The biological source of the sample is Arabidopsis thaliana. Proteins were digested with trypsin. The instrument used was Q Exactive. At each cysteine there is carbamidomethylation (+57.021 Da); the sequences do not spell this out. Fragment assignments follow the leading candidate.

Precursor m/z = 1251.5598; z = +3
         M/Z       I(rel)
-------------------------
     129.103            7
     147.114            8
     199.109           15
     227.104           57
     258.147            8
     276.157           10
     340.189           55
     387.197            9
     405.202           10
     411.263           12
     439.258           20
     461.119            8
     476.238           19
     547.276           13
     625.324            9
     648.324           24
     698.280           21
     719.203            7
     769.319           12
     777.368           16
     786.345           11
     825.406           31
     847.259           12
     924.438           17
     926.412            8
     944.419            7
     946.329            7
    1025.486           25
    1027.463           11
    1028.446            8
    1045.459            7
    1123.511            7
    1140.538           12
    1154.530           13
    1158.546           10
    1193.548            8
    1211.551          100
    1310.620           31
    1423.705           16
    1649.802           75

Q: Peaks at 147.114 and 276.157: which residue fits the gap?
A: A gap of 129.043 fits glutamate (E), residue mass 129.043.

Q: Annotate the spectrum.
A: y1 (147.114), y2 (276.157), y3 (405.202), y4 (476.238), y5 (547.276), y6 (648.324), y7 (777.368), y8 (924.438), y9 (1025.486), y10 (1154.530), y11 (1211.551), y12 (1310.620), y13 (1423.705), y15 (1649.802), y15++ (825.406), b9 (786.345), b11 (944.419), b12 (1045.459), b13 (1158.546), y1-H2O (129.103), y2-H2O (258.147), y11-H2O (1193.548), b8-NH3 (698.280), b9-NH3 (769.319), b13-H2O (1140.538), internal PE-CO (199.109), internal PE (227.104), internal PEL (340.189), internal VPEL (439.258), internal DDDD (461.119), internal PELVGE (625.324)

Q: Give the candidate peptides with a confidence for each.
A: QASGEGNAASATIQEEDDDDVPELVGETFETAAEEK
Reliability: firm
Other candidates: nothing close

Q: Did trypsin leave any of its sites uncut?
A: Zero missed sites.